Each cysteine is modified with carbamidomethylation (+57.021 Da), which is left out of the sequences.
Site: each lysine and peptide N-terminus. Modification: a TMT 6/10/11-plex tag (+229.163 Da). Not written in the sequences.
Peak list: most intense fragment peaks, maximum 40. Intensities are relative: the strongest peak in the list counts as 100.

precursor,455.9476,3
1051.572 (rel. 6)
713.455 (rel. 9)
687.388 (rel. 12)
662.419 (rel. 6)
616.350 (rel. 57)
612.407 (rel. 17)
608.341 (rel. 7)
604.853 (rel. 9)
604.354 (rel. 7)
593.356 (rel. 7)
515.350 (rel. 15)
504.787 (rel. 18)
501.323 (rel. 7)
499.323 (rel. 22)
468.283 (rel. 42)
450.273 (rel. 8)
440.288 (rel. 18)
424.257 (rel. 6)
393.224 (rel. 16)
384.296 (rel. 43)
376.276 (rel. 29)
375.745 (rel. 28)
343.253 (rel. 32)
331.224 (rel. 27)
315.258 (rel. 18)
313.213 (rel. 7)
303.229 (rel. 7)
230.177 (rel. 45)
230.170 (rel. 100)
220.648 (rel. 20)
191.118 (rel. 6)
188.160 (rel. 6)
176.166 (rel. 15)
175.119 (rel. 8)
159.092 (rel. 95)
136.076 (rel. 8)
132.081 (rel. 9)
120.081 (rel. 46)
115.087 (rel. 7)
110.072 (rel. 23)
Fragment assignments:
376.28	y1+ +K
375.75	y4++ +AFR
343.25	b1+ +L
501.32	b3+ +TG
616.35	b4+ +D
687.39	b5+ +A
515.35	y2-NH3+
662.42	y3-NH3+
424.26	y5-H2O++
315.26	a1+
450.27	parent-NH3+++
120.08	imm(F)
230.17	cleaved tag
Best match: LTGDAFRK (confidence 0.98)
Calculated monoisotopic mass: 1364.8182 Da
Share of listed intensity explained: 42%
Protein match: Thioredoxin domain-containing protein 12 (TXNDC12, O95881)
Residues: 158-165
Organism: Homo sapiens
Neutral mass: 1364.821 Da
Stretches of unproven order: T2-G3, F6-R7

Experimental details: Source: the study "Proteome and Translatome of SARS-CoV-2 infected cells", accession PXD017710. Sample from Homo sapiens. Recorded for this sample: run type: fraction series; material: cells; fraction: 7. The peptides come from proteins digested with trypsin. The mass spectrometer used was Q Exactive HF, with HCD as the fragmentation method.